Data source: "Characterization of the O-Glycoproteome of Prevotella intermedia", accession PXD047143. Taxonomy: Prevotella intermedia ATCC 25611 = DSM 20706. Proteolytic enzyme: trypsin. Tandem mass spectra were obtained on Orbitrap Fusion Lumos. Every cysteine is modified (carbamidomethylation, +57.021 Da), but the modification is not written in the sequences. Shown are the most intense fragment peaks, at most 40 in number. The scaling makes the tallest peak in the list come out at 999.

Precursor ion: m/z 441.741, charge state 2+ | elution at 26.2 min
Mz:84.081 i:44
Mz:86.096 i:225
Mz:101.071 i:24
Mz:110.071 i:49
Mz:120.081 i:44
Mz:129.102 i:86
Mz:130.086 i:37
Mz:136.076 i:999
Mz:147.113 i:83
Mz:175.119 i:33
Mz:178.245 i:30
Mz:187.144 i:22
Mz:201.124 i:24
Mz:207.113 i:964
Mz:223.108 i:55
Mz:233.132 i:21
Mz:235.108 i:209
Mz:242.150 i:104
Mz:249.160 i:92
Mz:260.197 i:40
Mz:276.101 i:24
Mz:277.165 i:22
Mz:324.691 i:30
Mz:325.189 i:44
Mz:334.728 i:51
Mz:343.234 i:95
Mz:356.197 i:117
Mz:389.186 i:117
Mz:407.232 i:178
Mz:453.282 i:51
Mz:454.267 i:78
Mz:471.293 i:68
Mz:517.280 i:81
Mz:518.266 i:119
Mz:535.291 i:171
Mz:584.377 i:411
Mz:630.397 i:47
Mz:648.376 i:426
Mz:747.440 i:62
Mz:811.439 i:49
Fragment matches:
y1	147.113
y2	260.197
y3	407.232
y4	535.291
y5	648.376
y5^2	324.691
y6	811.439
b2	235.108
y1-H2O	129.102
y1-NH3	130.086
y3-CH4SO	343.234
y4-CH4SO	471.293
y4-H2O	517.280
y4-NH3	518.266
y5-CH4SO	584.377
y6-CH4SO	747.440
a2	207.113
internal-LQ	242.150
internal-QM(ox)	276.101
internal-LQM(ox)	389.186
immonium K-NH3	84.081
immonium L/I	86.096
immonium Q	101.071
immonium Y	136.076
Matches:
- AYLQM(ox)LK [firm, 99%]
Modified residues: oxidation on M5
Calculated monoisotopic mass: 881.4681 Da
Intensity explained: 86%
Bonds covered: 6 of 6
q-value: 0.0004
Observed mass: 881.467 Da
Residues whose order the peaks leave open: none